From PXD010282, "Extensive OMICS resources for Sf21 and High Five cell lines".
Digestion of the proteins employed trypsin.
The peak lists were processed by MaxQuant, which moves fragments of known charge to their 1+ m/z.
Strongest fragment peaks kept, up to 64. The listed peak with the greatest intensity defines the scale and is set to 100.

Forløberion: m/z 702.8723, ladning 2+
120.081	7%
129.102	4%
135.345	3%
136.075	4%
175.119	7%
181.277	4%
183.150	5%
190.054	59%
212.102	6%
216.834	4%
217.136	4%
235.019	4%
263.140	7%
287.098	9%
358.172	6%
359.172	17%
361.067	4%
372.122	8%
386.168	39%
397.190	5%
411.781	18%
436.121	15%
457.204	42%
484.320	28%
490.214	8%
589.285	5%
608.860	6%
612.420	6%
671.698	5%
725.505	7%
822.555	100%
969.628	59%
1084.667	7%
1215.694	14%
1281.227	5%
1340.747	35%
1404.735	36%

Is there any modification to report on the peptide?
Yes (acetylation on the N-terminus and oxidation on M1).

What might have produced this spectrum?
1. (+42.01)-M(+15.99)MDFPLKPVIR, probability 99%

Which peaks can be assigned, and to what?
822.555	y7
969.628	y8
190.054	b1
1404.735	precursor
484.320	y4
411.781	y7++
436.121	b3
1215.694	y10
372.122	b3-CH4SO
175.119	y1
120.081	imm F
725.505	y6
612.420	y5

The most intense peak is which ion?
m/z 822.555 = y7; the last 7 residues (PLKPVIR), charge 1+.